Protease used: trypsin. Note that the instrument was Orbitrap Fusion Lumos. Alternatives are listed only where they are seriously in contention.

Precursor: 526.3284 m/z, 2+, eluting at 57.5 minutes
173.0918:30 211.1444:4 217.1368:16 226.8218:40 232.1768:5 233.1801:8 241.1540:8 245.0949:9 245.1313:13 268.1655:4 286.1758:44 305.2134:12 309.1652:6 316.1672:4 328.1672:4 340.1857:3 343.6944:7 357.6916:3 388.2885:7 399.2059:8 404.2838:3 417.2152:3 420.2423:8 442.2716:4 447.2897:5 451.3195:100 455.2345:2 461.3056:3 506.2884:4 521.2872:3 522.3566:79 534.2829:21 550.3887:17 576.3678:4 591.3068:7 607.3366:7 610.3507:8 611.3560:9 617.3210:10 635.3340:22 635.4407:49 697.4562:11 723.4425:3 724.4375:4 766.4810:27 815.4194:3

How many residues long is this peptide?
Residues: 7.

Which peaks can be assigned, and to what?
451.3195	y1+ +K[TMTpro]
522.3566	y2+ +A
635.4407	y3+ +L
766.4810	y4+ +M
173.0918	b2+ +TA
286.1758	b3+ +L
417.2152	b4+ +M
268.1655	b3-H2O+
399.2059	b4-H2O+
217.1368	internal LM-CO
245.1313	internal LM
316.1672	internal ALM
305.2134	whole tag

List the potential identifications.
TALMLAK[TMTpro]
Confidence in the match: 95%
Not ruled out: -

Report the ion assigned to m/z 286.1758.
Peak m/z 286.1758 -> b3+: the first 3 residues (TAL), charge 1+.

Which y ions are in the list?
y1, y2, y3 and y4.